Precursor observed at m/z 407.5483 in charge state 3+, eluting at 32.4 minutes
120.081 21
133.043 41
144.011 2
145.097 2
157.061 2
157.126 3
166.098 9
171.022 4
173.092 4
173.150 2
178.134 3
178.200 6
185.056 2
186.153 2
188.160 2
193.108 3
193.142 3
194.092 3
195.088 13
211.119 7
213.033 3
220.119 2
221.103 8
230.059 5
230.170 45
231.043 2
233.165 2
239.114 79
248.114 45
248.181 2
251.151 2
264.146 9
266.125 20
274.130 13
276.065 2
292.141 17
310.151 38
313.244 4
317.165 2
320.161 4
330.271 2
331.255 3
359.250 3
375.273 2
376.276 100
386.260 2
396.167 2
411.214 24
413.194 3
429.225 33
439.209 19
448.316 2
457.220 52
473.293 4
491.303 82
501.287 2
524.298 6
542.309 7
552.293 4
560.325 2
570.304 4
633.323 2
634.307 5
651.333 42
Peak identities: 120.081 is immonium F, 133.043 is immonium C(cam), 145.097 is internal-TA-CO, 173.092 is internal-TA, 211.119 is a2, 221.103 is b2-H2O, 230.170 is intact tag, 239.114 is b2, 276.065 is internal-C(+57.02)D, 292.141 is b3-H2O, 310.151 is b3, 317.165 is y3-H2O^2, 320.161 is internal-TAF, 359.250 is y1-NH3, 376.276 is y1, 429.225 is a4, 439.209 is b4-H2O, 457.220 is b4, 473.293 is y2-H2O, 491.303 is y2, 542.309 is a5, 552.293 is b5-H2O, 570.304 is b5, 633.323 is y3-H2O, 634.307 is y3-NH3, 651.333 is y3
Proposed peptides:
#1 HTAFIC(+57.02)DK(+229.16), 99%
Modifications: carbamidomethylation on C6 and a TMT 6/10/11-plex tag on K8 | Monoisotopic mass: 1219.6222 Da | Backbone bonds with an ion: 6 of 7 | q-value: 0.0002 | Source protein: Phosphopantothenate--cysteine ligase (Ppcs, Q8VDG5) | Protein positions: 303-310 | Organism: Mus musculus | Precursor neutral mass: 1219.623 Da | Order not shown by the fragments: H1-T2

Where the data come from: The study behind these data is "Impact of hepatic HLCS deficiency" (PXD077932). The sample analysed here came from Mus musculus. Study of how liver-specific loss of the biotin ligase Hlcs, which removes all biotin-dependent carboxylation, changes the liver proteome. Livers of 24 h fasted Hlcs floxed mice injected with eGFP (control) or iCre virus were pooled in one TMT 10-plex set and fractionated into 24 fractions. Conditions of this sample: run type: fraction series; material: liver; genotype: Hlcs floxed; time: 24 h fasted; tmt mix: eGFP-injected control and iCre-injected Hlcs liver knockout; fraction: 19. Proteolysis was carried out with trypsin. The spectra come from Orbitrap Fusion Lumos, and fragmentation was by HCD.